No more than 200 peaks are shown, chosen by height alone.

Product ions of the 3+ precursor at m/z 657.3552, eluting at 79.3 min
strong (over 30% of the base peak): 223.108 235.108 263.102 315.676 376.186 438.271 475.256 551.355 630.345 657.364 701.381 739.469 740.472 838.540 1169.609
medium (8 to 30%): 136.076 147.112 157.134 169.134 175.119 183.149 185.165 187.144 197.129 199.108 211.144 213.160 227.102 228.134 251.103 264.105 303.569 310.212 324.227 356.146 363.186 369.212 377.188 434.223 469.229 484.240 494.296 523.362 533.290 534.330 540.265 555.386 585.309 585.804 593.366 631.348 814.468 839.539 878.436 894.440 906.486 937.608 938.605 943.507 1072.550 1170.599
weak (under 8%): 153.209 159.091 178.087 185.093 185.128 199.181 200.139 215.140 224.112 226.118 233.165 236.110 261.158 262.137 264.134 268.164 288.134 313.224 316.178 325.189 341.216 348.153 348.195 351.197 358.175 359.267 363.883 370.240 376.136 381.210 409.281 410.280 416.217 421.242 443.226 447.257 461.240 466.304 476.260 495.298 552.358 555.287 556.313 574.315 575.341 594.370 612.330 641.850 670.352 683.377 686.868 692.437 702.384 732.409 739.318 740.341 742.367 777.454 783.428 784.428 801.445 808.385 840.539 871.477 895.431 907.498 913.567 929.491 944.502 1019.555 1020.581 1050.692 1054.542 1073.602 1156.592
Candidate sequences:
1) SYPILNIPEELAPVATDK (0.99)
Modifications: none | Calculated monoisotopic mass: 1969.0408 Da | Share of listed intensity explained: 39% | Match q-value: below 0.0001 | Observed mass: 1969.044 Da | Stretches of unproven order: S1-Y2
Interpreted peaks:
- Imm-Y, 136.076
- y1, 147.112
- a2, 223.108
- a2 13C, 224.112
- b2, 251.103
- y2, 262.137
- internal-APV, 268.164
- y6++, 315.676
- y6++ 13C, 316.178
- internal-PIL, 324.227
- internal-NIP, 325.189
- internal-ILN, 341.216
- b3, 348.153
- y7++, 351.197
- internal-PEE, 356.146
- y3, 363.186
- internal-PVAT, 369.212
- y4-H2O, 416.217
- y4, 434.223
- internal-PILN, 438.271
- b4-H2O, 443.226
- b4, 461.240
- internal-IPEE, 469.229
- internal-PVATD, 484.240
- y5, 533.290
- internal-PEELA, 540.265
- internal-PILNI, 551.355
- internal-PILNI 13C, 552.358
- b5-H2O, 556.313
- b5, 574.315
- y11++, 585.309
- y6-H2O, 612.330
- y6, 630.345
- y6 13C, 631.348
- y12++, 641.850
- b6-H2O, 670.352
- y7-H2O, 683.377
- y7, 701.381
- y7 13C, 702.384
- b7-H2O, 783.428
- b7-H2O 13C, 784.428
- b7, 801.445
- y8, 814.468
- y9, 943.507
- y9 13C, 944.502
- y10-H2O, 1054.542
- y10, 1072.550
- b10, 1156.592
- y11, 1169.609

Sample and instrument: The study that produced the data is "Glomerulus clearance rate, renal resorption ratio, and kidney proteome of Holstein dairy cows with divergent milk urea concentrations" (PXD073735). Biological source: Bos taurus. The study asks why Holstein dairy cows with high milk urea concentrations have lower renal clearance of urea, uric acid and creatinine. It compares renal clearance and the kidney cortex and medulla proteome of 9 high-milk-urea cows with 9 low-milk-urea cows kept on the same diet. Digestion enzyme: trypsin. For these measurements the instrument was Q Exactive HF.